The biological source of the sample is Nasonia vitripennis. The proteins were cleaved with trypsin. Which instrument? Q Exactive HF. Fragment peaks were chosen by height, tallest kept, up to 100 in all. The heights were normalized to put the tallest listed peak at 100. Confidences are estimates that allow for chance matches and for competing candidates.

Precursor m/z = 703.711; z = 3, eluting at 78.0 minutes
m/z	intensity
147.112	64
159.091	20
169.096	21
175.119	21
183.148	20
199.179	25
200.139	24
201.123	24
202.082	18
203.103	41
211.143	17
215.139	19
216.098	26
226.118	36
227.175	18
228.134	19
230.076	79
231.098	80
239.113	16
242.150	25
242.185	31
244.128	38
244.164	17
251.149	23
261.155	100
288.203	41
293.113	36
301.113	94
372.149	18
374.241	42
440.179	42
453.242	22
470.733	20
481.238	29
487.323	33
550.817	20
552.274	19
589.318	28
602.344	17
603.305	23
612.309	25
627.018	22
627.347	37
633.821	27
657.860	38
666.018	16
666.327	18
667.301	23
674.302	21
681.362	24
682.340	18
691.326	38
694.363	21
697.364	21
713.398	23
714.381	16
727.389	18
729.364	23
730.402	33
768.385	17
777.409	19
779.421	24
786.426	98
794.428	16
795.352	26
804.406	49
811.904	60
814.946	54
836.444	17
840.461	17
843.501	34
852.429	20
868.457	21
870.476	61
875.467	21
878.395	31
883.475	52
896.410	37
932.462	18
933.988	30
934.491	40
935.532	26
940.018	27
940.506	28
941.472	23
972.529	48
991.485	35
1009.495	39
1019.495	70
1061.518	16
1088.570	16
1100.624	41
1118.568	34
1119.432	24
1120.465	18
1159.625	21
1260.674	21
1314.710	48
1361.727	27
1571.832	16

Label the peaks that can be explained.
147.112	y1
261.155	y2
374.241	y3
487.323	y4
244.164	y4^2
602.344	y5
730.402	y6
843.501	y7
972.529	y8
1100.624	y9
550.817	y9^2
779.421	y13^2
814.946	y14^2
883.475	y15^2
589.318	y15^3
940.018	y16^2
627.018	y16^3
231.098	b2
481.238	b4
552.274	b5
667.301	b6
795.352	b7
896.410	b8
1009.495	b9
633.821	b11^2
811.904	b14^2
868.457	b15^2
244.128	y2-17
713.398	y12-17^2
878.395	b8-18
991.485	b9-18
1361.727	b12-18
681.362	b12-18^2
203.103	a2
453.242	a4
627.347	y16^3 iso1

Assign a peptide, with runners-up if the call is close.
TELHADQTIKEIQDILNK - almost certain, 99%